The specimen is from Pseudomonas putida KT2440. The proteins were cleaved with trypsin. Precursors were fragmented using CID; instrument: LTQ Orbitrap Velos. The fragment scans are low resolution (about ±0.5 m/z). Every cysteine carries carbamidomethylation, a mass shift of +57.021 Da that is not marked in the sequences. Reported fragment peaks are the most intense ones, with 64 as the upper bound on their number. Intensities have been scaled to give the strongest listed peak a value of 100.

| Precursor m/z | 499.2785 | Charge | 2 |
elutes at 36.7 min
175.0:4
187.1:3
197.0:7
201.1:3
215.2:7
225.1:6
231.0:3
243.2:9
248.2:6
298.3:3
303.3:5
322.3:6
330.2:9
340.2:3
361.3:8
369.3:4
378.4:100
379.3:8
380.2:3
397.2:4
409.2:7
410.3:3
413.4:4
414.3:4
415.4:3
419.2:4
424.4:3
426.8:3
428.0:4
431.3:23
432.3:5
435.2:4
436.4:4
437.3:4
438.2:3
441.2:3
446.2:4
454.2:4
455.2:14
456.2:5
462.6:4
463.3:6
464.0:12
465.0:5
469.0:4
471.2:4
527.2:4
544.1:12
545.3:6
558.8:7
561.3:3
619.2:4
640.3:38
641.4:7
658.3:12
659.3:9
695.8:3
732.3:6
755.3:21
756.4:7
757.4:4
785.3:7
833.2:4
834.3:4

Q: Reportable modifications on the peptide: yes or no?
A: Modifications to report: none.

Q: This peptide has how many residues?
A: 9 amino acid residues.

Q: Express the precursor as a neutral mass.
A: It comes to 996.542 Da, via (m/z − 1.00728) × 2.

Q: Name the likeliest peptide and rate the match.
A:
- ELPPAELTK (0.98)

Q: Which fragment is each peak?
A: 248.2 y2, 361.3 y3, 561.3 y5, 658.3 y6, 755.3 y7, 378.4 y7^2+, 243.2 b2, 340.2 b3, 437.3 b4, 225.1 b2-H2O, 322.3 b3-H2O, 419.2 b4-H2O, 619.2 b6-H2O, 215.2 a2, 756.4 y7 isotope

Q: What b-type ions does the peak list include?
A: b2, b3 and b4.

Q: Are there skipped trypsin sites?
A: Missed sites: 0.